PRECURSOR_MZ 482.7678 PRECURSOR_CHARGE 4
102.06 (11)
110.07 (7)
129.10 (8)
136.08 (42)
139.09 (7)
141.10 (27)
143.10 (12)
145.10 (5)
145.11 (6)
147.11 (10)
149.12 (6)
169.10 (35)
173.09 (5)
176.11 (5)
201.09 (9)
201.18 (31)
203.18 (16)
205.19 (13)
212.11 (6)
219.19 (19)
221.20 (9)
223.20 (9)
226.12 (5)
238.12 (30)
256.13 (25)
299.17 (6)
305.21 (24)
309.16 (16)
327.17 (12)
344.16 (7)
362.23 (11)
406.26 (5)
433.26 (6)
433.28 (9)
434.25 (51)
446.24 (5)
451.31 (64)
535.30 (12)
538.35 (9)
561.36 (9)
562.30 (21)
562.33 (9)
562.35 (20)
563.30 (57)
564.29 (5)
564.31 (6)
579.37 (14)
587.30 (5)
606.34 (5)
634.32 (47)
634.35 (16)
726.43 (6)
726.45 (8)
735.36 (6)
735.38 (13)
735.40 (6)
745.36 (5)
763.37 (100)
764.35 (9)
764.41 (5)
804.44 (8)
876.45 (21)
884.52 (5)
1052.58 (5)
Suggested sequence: (+304.21)-EEAEIPASAFQK(+304.21)
Estimated confidence: 0.99
Modifications: an iTRAQ 8-plex tag on the N-terminus and an iTRAQ 8-plex tag on K12
Precursor mass error: -4.7 ppm
Cleavages seen: 8 of 11
From protein: Caveolae associated protein 3 (CAVIN3, A0ABI7YX38)
Protein positions: 129-140
Taxon: Felis catus
Order not shown by the fragments: A3-E4, P6-A7, S8-A9
Labelled peaks: 763.37: b4 | 451.31: y1 | 563.30: b2 | 434.25: b1 | 238.12: int(PAS-H2O) | 256.13: int(PAS) | 305.21: cleaved tag | 876.45: b5 | 562.35: y2-NH3 | 579.37: y2 | 735.38: a4 | 327.17: int(PASA) | 535.30: a2 | 726.45: y3 | 406.26: a1 | 606.34: a3 | 745.36: b4-H2O | 884.52: y5

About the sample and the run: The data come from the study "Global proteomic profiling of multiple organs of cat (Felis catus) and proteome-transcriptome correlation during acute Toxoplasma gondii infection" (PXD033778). Biological source: Felis catus. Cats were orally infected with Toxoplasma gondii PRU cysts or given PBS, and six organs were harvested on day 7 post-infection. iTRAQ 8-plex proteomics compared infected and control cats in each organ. Experimental condition: time: 7 days post-infection. Cleaved with trypsin. MS instrument: TripleTOF 5600.